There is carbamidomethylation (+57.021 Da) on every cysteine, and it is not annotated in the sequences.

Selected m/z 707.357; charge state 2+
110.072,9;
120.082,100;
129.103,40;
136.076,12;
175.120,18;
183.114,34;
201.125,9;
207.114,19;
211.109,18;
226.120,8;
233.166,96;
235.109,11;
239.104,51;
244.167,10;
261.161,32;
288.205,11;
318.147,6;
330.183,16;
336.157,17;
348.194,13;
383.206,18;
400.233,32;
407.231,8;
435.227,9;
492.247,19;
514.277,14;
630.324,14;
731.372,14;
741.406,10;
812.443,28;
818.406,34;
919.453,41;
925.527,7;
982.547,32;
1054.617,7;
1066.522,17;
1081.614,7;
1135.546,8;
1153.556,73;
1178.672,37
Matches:
1) FISFTSTTEPQR - 99%
Modified residues: none
Formula: C63H96N16O21
Calculated monoisotopic mass: 1412.6936 Da
Share of listed intensity explained: 66%
Backbone bonds with an ion: 8 of 11
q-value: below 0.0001
Order not fixed by the main ion series: F1-I2, T8-E9, P10-Q11
Fragment ions:
110.072,9 (?);
120.082,100 (imm(F));
129.103,40 (?);
136.076,12 (?);
175.120,18 (y1);
183.114,34 (internal IS-H2O);
201.125,9 (internal IS);
207.114,19 (internal SF-CO);
211.109,18 (?);
226.120,8 (internal PQ);
233.166,96 (a2);
235.109,11 (internal SF);
239.104,51 (?);
244.167,10 (?);
261.161,32 (b2);
288.205,11 (?);
318.147,6 (internal SFT-H2O);
330.183,16 (b3-H2O);
336.157,17 (internal SFT);
348.194,13 (b3);
383.206,18 (y3-NH3);
400.233,32 (y3);
407.231,8 (?);
435.227,9 (?);
492.247,19 (?);
514.277,14 (?);
630.324,14 (y5);
731.372,14 (y6);
741.406,10 (?);
812.443,28 (?);
818.406,34 (y7);
919.453,41 (y8);
925.527,7 (?);
982.547,32 (?);
1054.617,7 (?);
1066.522,17 (y9);
1081.614,7 (?);
1135.546,8 (y10-H2O);
1153.556,73 (y10);
1178.672,37 (?)

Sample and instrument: This one is from Candida albicans. Sample conditions: material: isolated mitochondria; extract: FASP trypsin digest. Protease: trypsin. Instrument: LTQ Orbitrap Elite; fragmentation: HCD.